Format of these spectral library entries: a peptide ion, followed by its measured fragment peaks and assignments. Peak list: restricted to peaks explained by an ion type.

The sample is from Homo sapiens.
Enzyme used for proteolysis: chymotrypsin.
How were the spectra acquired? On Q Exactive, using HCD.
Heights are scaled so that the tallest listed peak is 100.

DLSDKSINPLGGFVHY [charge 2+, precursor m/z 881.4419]
```
120.081, 16% = Imm-F
182.081, 10% = y1
201.123, 41% = a2
212.103, 11% = int(NP)
229.118, 29% = b2
244.129, 15% = int(DK)
301.129, 12% = y2-H2O
313.151, 11% = int(SDK-H2O)
319.140, 100% = y2
331.161, 12% = int(SDK)
418.208, 16% = y3
431.178, 9% = b4
559.271, 10% = b5
571.324, 8% = int(PLGGFV)
622.295, 11% = y5
628.292, 12% = b6-H2O
646.303, 24% = b6
666.359, 13% = y12^2
679.319, 30% = y6
741.378, 17% = b7-H2O
759.388, 14% = b7
767.388, 9% = y14^2
790.906, 15% = b15^2
856.410, 9% = b8-NH3
872.444, 11% = precursor-H2O^2
872.939, 15% = precursor-H2O^2 isotope
873.431, 31% = b8
889.455, 76% = y8
1003.498, 42% = y9
1083.568, 11% = b10
1116.586, 16% = y10
1203.613, 41% = y11
1443.751, 22% = b14
```
P(correct): 99%

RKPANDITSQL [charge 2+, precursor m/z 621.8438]
```
189.087, 20% = int(TS)
216.098, 78% = int(SQ)
242.150, 64% = y2-H2O
243.133, 58% = y2-NH3
260.160, 45% = y2
285.203, 29% = b2
330.166, 44% = y3-NH3
341.685, 35% = b6^2
347.192, 26% = y3
398.227, 25% = b7^2
448.752, 32% = b8^2
483.263, 30% = b9-H2O^2
492.270, 31% = b9^2
547.292, 29% = b10-H2O^2
547.790, 34% = b10-H2O^2 isotope
556.296, 55% = b10^2
567.335, 19% = b5
613.333, 35% = precursor-NH3^2
682.363, 100% = b6
795.447, 92% = b7
878.486, 34% = b8-H2O
879.474, 20% = b8-NH3
896.494, 80% = b8
965.515, 42% = b9-H2O
983.527, 58% = b9
```
P(correct): 99%